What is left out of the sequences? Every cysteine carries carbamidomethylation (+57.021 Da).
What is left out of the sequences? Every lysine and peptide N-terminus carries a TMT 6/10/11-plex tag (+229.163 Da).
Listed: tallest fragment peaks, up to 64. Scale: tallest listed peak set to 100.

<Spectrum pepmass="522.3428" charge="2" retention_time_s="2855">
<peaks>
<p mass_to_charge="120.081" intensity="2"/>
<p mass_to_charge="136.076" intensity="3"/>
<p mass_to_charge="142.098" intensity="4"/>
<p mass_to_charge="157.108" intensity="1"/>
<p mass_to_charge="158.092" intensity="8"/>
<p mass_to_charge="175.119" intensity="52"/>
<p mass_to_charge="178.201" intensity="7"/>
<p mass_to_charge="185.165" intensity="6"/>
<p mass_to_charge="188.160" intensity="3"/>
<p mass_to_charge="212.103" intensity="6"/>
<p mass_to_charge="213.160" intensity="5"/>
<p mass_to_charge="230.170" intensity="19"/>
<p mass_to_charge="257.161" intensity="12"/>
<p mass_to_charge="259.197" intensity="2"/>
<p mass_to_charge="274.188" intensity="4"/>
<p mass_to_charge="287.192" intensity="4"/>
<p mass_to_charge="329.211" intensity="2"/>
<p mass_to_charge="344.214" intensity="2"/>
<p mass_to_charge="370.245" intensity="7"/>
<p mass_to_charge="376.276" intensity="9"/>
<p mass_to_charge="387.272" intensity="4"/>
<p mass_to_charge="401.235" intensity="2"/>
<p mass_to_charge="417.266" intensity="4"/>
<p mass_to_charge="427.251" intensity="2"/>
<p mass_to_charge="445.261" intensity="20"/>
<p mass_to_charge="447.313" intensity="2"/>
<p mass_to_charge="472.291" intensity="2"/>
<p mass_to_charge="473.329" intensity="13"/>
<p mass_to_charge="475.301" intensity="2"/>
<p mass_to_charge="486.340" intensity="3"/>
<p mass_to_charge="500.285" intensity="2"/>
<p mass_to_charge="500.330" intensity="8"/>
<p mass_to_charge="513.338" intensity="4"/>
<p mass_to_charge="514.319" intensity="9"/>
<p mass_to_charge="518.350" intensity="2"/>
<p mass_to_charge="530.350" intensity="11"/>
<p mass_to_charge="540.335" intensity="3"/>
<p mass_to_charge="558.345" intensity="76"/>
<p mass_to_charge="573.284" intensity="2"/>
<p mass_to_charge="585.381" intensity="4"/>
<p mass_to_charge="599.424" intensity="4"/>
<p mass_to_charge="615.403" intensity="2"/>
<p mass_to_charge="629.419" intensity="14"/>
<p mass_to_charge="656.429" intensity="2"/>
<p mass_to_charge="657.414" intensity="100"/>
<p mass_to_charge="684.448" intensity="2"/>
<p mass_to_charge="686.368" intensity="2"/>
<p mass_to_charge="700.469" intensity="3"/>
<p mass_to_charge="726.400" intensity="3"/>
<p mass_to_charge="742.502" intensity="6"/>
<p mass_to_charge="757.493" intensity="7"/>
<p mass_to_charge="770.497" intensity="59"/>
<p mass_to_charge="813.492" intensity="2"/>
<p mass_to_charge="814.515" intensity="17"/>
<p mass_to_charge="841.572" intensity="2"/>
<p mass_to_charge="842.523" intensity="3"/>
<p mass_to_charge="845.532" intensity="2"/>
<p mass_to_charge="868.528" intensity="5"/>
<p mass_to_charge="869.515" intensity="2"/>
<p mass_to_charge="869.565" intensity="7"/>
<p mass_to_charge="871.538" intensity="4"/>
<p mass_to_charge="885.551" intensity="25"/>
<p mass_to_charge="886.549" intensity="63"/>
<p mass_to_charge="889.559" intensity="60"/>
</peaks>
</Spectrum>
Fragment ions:
* 175.119 = y1 +R
* 274.188 = y2 +V
* 387.272 = y3 +L
* 486.340 = y4 +V
* 599.424 = y5 +L
* 700.469 = y6 +T
* 757.493 = y7 +G
* 287.192 = b1 +G
* 344.214 = b2 +G
* 445.261 = b3 +T
* 558.345 = b4 +L
* 657.414 = b5 +V
* 770.497 = b6 +L
* 869.565 = b7 +V
* 157.108 = y1-18
* 158.092 = y1-17
* 257.161 = y2-17
* 370.245 = y3-17
* 427.251 = b3-18
* 540.335 = b4-18
* 259.197 = a1
* 417.266 = a3
* 530.350 = a4
* 629.419 = a5
* 742.502 = a6
* 841.572 = a7
* 513.338 = precursor-18^2
* 185.165 = LV-28 internal
* 213.160 = LV internal
* 230.170 = intact tag
Proposed peptide: GGTLVLVR
Probability: 99%
Modified residues: only the fixed ones
Chemical formula: C44[13C]4H87N12[15N]O12
Calculated mass: 1042.6702 Da
Intensity explained: 62%
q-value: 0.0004
From protein: Sulfate anion transporter 1 (Slc26a1, P58735)
Residues: 11-18
Neutral mass: 1042.671 Da
Likely interfering peptide: LLEVEHPAAK [z=3] - y1 376.276, y2 447.313, y3 518.350, b3 585.381, y4 615.403, b4 684.448, b5 813.492

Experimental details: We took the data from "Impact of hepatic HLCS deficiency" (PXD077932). The sample analysed here came from Mus musculus. Recorded for this sample: run type: fraction series; material: liver; genotype: Hlcs floxed; time: 24 h fasted; tmt mix: eGFP-injected control and iCre-injected Hlcs liver knockout; fraction: 5. Protease: trypsin. Fragment spectra were generated by HCD and measured on Orbitrap Fusion Lumos.